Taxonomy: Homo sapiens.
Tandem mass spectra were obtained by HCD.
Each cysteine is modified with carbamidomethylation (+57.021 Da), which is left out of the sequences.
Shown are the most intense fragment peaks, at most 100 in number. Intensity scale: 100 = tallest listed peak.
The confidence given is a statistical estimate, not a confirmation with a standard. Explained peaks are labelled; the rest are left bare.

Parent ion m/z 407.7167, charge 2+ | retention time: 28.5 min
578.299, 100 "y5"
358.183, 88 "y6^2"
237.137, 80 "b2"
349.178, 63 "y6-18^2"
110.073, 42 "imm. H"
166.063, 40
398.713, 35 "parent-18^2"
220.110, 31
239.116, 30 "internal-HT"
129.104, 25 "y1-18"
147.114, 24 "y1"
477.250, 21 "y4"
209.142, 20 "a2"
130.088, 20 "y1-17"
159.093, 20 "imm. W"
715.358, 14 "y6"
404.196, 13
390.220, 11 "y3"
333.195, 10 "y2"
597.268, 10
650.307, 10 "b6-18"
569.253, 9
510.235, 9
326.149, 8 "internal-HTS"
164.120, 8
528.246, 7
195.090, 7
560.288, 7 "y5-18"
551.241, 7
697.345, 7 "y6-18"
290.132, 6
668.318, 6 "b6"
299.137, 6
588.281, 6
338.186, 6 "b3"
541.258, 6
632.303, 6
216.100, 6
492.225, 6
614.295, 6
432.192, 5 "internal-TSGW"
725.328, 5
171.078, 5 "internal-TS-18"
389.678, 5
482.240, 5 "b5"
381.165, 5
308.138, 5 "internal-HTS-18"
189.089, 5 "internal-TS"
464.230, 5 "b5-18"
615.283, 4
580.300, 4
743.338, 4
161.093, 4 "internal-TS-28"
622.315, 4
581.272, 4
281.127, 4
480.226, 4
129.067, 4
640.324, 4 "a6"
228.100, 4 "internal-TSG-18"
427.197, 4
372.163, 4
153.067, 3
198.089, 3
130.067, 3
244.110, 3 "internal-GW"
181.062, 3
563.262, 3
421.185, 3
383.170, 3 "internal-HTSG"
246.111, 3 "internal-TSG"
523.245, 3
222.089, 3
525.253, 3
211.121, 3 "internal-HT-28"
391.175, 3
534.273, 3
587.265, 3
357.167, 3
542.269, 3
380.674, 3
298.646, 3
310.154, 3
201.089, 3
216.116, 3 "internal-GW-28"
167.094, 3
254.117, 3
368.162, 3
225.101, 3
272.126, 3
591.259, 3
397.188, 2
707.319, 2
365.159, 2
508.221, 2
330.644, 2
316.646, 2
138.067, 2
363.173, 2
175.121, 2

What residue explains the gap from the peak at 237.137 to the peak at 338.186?
The interval measures 101.049 and matches threonine (T), residue mass 101.048.

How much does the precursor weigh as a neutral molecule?
M = (m/z − 1.00728) × 2 = 813.419 Da.

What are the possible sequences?
VHTSGWK
Estimated confidence: almost certain

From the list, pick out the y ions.
y1, y2, y3, y4, y5 and y6.

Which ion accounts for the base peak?
You are looking at y5 at m/z 578.299, which corresponds to the last 5 residues (TSGWK), charge 1+.